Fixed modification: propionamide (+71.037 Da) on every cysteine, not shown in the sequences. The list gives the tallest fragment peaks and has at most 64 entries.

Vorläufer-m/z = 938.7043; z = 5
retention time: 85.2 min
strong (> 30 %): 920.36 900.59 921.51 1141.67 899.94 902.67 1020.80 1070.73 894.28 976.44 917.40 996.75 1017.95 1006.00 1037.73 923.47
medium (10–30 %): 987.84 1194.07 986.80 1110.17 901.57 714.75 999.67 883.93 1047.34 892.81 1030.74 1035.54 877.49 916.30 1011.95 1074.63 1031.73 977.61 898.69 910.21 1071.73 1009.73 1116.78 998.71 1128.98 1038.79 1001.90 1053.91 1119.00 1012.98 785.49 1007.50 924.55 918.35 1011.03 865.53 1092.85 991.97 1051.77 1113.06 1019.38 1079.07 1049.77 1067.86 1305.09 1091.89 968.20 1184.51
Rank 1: no reliable match
Neutral mass: 4688.485 Da

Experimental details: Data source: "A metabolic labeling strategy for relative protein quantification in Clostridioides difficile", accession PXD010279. Sampled organism(s): Clostridioides difficile 630. Sample details: strain: 630Δerm; material: cells; extract: cytosolic protein fraction; medium: brain heart infusion (BHI) complex medium; time: late exponential phase; internal standard: 15N-labelled cells grown on 15N-CDCM. Proteins were cut into peptides with trypsin. Fragmentation by CID; spectra measured on LTQ Orbitrap Velos. The fragment scans are low resolution (about ±0.5 m/z).